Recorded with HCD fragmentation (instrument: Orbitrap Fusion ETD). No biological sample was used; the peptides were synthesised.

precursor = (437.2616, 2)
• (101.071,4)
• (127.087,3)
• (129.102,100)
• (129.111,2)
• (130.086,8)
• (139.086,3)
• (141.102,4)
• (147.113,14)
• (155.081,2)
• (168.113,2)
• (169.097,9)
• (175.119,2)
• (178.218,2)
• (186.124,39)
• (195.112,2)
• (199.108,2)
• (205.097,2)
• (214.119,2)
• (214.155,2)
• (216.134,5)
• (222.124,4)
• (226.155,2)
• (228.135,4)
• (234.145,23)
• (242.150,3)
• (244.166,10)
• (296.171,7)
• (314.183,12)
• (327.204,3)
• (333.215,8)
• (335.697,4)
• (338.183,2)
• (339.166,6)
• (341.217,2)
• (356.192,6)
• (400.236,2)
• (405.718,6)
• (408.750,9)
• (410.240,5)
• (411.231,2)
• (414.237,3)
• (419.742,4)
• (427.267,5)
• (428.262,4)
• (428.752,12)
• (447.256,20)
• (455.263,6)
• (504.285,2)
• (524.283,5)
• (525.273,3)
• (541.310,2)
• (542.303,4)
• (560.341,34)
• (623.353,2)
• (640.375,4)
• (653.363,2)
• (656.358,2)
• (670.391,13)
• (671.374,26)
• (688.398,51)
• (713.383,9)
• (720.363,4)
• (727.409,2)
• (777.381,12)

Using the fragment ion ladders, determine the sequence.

For precursor m/z 437.2616 and charge 2+: neutral mass 872.509 Da.

Reading from the C-terminal end, the y series starts at water plus a proton (19.018):
y1 147.113: +128.095 = K
y2 234.145: +87.032 = S
y3 333.215: +99.070 = V
y4 447.256: +114.041 = N
y5 560.341: +113.085 = L/I
y6 688.398: +128.057 = Q
Last y ion to whole peptide (MH+): 185.12 = tentatively G + K, order unknown

b series read N-terminus first; origin at a proton (1.007):
b2 186.124: +185.117 = tentatively G + K, order unknown
b3 314.183: +128.059 = Q
b4 427.267: +113.084 = L/I
b5 541.310: +114.043 = N
b6 640.375: +99.065 = V
b7 727.409: +87.034 = S
Delta mass, final b ion to full peptide (MH+ minus water): 128.10 = K

That gives <185.117>QLNVSK; these steps do not settle the rest. Read L as L or I.

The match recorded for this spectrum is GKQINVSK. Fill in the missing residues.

GK accounts for the 185.117 gap (calc. 185.116).
Its calculated mass is 872.508 Da, and the precursor gives 872.509.

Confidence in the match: high
Assignments: 101.07 -> imm Q, 129.10 -> y1-H2O, 130.09 -> y1-NH3, 147.11 -> y1, 168.11 -> b2-H2O, 169.10 -> b2-NH3, 186.12 -> b2, 214.12 -> NV internal, 214.16 -> QI-CO internal, 216.13 -> y2-H2O, 228.14 -> IN internal, 234.15 -> y2, 242.15 -> QI internal, 296.17 -> b3-H2O, 314.18 -> b3, 327.20 -> INV internal, 333.22 -> y3, 335.70 -> y6-H2O++, 356.19 -> QIN internal, 400.24 -> y7-NH3++, 408.75 -> y7++, 410.24 -> b4-NH3, 414.24 -> INVS internal, 427.27 -> b4, 428.75 -> parent-NH3++, 447.26 -> y4, 455.26 -> QINV internal, 524.28 -> b5-NH3, 541.31 -> b5, 560.34 -> y5, 623.35 -> b6-NH3, 640.38 -> b6, 670.39 -> y6-H2O, 671.37 -> y6-NH3, 688.40 -> y6, 727.41 -> b7